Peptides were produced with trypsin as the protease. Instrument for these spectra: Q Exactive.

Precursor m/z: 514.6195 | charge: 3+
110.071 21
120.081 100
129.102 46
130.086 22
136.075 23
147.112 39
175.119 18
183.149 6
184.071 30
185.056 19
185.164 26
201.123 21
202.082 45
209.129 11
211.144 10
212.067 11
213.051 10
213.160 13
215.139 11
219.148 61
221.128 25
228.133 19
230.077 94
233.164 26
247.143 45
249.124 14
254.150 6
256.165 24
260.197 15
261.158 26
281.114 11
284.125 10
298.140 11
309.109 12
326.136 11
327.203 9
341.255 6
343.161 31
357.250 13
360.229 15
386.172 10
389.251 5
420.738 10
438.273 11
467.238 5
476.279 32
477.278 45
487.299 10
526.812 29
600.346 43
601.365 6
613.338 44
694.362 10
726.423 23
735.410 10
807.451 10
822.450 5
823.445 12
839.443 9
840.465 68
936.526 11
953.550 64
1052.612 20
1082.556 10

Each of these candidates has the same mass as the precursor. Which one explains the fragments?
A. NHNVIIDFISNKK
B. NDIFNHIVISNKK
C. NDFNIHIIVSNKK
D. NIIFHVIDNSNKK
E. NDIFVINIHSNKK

E = NDIFVINIHSNKK.

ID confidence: 99%
Fragment assignments:
| m/z | ion |
|---|---|
| 147.112 | y1 |
| 389.251 | y3 |
| 476.279 | y4 |
| 613.338 | y5 |
| 726.423 | y6 |
| 840.465 | y7 |
| 420.738 | y7²⁺ |
| 953.550 | y8 |
| 477.278 | y8²⁺ |
| 1052.612 | y9 |
| 526.812 | y9²⁺ |
| 600.346 | y10²⁺ |
| 230.077 | b2 |
| 343.161 | b3 |
| 129.102 | y1-H2O |
| 130.086 | y1-NH3 |
| 822.450 | y7-H2O |
| 823.445 | y7-NH3 |
| 936.526 | y8-NH3 |
| 212.067 | b2-H2O |
| 213.051 | b2-NH3 |
| 326.136 | b3-NH3 |
| 202.082 | a2 |
| 185.164 | internal-VI-CO |
| 213.160 | internal-VI |
| 219.148 | internal-FV-CO |
| 228.133 | internal-IN |
| 233.164 | internal-IF-CO |
| 247.143 | internal-FV |
| 261.158 | internal-IF |
| 327.203 | internal-VIN |
| 360.229 | internal-IFV |
| 110.071 | Imm-H |
| 120.081 | Imm-F |